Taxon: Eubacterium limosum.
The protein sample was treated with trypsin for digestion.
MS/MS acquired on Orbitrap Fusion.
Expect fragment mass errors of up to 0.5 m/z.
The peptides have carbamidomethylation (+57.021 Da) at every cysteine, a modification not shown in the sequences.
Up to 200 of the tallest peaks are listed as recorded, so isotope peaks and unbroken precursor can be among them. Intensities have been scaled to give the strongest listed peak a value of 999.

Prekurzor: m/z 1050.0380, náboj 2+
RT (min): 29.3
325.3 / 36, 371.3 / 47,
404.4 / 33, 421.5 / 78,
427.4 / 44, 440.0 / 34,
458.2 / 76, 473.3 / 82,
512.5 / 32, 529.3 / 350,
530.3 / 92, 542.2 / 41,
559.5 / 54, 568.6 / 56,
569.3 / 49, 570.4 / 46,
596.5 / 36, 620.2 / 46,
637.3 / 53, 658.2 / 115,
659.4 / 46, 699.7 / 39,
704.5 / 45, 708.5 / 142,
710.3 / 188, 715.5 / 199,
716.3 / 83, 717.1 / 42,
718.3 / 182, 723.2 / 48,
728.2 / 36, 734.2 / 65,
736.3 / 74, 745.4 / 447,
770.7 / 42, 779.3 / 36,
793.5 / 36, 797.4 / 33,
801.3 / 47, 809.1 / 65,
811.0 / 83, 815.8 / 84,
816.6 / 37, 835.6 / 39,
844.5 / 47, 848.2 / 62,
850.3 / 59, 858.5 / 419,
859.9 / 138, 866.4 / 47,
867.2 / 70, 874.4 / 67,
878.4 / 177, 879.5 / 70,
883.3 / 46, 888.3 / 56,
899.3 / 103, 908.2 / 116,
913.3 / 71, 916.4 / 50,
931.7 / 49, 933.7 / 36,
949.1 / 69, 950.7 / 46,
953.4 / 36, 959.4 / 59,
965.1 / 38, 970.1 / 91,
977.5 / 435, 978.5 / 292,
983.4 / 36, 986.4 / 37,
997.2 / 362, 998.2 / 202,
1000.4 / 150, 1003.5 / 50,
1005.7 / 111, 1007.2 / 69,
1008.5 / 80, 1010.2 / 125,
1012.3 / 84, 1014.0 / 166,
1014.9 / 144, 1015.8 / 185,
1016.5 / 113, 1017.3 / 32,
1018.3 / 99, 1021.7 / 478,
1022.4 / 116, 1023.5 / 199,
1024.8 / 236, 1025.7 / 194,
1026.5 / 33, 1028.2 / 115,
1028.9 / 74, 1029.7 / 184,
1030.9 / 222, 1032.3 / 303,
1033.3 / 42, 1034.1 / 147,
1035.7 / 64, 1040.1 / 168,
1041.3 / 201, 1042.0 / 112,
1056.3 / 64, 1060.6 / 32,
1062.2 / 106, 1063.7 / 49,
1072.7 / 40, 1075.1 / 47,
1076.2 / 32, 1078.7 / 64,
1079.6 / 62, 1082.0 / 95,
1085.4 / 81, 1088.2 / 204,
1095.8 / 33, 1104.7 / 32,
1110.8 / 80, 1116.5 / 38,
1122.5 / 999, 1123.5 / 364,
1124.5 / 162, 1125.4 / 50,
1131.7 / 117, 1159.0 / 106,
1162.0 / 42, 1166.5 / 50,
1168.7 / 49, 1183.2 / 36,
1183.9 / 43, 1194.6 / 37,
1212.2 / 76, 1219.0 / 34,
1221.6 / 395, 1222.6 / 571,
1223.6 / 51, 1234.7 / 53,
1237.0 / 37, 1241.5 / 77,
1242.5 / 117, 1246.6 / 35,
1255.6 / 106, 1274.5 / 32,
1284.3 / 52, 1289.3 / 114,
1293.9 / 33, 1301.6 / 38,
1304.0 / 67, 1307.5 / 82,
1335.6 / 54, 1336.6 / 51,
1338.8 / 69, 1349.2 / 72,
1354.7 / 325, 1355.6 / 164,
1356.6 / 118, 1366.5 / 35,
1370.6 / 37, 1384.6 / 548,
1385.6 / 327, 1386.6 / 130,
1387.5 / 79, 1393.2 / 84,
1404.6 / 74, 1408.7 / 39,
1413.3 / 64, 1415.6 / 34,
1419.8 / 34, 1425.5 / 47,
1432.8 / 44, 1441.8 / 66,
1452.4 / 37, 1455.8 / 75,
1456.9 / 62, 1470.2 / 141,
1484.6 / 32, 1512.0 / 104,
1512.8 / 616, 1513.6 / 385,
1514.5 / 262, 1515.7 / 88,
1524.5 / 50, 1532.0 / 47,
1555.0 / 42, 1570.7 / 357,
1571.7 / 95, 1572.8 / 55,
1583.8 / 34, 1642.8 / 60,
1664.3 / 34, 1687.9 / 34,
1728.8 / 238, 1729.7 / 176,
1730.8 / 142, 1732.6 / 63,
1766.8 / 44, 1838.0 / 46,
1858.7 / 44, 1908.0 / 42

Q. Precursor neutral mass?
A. The expression (m/z − 1.00728) × 2 evaluates to 2098.061 Da.

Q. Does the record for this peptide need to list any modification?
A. Nope.

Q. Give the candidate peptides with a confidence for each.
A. KLESEGAYVTYLSEPVASR (confident)

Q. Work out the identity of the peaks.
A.
* 371.3 = b3
* 458.2 = b4
* 529.3 = y5
* 530.3 = y5 13C
* 569.3 = b5-H2O
* 658.2 = y6
* 659.4 = y6 13C
* 715.5 = b7
* 716.3 = b7 13C
* 745.4 = y7
* 858.5 = y8
* 878.4 = b8
* 879.5 = b8 13C
* 977.5 = b9
* 978.5 = b9 13C
* 1003.5 = y9-H2O
* 1021.7 = y9
* 1060.6 = b10-H2O
* 1078.7 = b10
* 1104.7 = y10-H2O
* 1122.5 = y10
* 1123.5 = y10 13C
* 1221.6 = y11
* 1241.5 = b11
* 1354.7 = b12
* 1355.6 = b12 13C
* 1384.6 = y12
* 1385.6 = y12 13C
* 1441.8 = b13
* 1455.8 = y13
* 1456.9 = y13 13C
* 1512.8 = y14
* 1513.6 = y14 13C
* 1570.7 = b14
* 1571.7 = b14 13C
* 1728.8 = y16
* 1729.7 = y16 13C
* 1766.8 = b16
* 1838.0 = b17
* 1908.0 = b18-NH3

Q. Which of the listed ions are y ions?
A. y5, y6, y7, y8, y9, y10, y11, y12, y13, y14 and y16.

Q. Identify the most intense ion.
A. The ion observed at m/z 1122.5 is y10. It represents the last 10 residues (TYLSEPVASR), charge 1+.